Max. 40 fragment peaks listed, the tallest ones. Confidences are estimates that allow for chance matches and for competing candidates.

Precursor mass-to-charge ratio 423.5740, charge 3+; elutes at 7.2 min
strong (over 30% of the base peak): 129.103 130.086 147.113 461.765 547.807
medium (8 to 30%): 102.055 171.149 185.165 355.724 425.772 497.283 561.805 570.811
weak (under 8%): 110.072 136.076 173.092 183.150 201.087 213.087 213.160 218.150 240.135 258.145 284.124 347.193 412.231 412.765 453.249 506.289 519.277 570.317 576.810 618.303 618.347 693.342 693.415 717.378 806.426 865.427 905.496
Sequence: VLNRARPDAEK [0.99]
Modified residues: none
Theoretical neutral mass: 1267.6997 Da
Precursor mass error: +0.4 ppm
Intensity explained: 70%
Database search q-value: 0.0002
Source protein: Actin-related protein 2/3 complex subunit 2 (Arpc2, Q9CVB6)
Residues: 276-286
Neutral mass: 1267.700 Da
What each peak is: b8++ at 461.765, y1-H2O at 129.103, y1-NH3 at 130.086, y1 at 147.113, a2 at 185.165, b10++ at 561.805, imm(E) at 102.055, b9++ at 497.283, b6++ at 355.724, internal AE-CO at 173.092, b2 at 213.160, internal PD at 213.087, y2-H2O at 258.145, b8-NH3 at 905.496, y10-NH3++ at 576.810, b6-NH3 at 693.415, y3 at 347.193, internal AE at 201.087, internal PDA at 284.124, b8-NH3++ at 453.249

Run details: The sample was taken from Mus musculus. The sample: treatment: germ-free. The proteins were cleaved with trypsin. Fragment ions were generated by HCD.